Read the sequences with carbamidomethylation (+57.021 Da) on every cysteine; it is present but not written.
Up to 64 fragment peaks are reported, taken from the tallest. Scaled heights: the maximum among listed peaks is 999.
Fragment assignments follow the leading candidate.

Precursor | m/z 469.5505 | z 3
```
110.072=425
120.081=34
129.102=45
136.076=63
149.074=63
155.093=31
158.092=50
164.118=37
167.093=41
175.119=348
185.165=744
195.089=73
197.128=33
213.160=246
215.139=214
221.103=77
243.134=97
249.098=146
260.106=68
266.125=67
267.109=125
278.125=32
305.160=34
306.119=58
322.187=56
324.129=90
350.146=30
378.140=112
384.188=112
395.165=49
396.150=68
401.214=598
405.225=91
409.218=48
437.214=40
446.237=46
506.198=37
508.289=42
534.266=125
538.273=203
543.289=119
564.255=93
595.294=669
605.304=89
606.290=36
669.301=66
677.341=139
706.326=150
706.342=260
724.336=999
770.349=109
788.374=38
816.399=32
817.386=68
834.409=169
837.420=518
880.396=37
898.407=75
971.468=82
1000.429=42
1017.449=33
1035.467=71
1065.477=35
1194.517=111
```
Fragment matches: 110.072 is imm. H, 120.081 is imm. F, 158.092 is y1-NH3+, 175.119 is y1+, 215.139 is a2+, 243.134 is b2+, 305.160 is y2-NH3+, 322.187 is y2+, 405.225 is y3-CH4SO+, 534.266 is y4-CH4SO+, 605.304 is y5-CH4SO+, 669.301 is y5+, 770.349 is y6+, 834.409 is y7-CH4SO+, 880.396 is y7-H2O+, 898.407 is y7+, 971.468 is y8-CH4SO+, 1017.449 is y8-H2O+, 1035.467 is y8+
Proposed sequence: LEEHQTAEM(ox)FR
ID confidence: firm
Molecular formula: C59H91N17O21S
Precursor error: +0.0 ppm
Cleavages seen: 7 of 10
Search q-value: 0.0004
Measured neutral mass: 1405.630 Da

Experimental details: The study's record names Spodoptera frugiperda and Trichoplusia ni. Experimental condition: strain: Sf21; material: cells; extract: tryptic peptides, high pH reversed-phase prefractionated; method: MaxQuant Andromeda peak list, HCD FTMS. Digestion: trypsin. These are deconvoluted peaks, so an ion of higher charge, the precursor included, can appear at its 1+ m/z.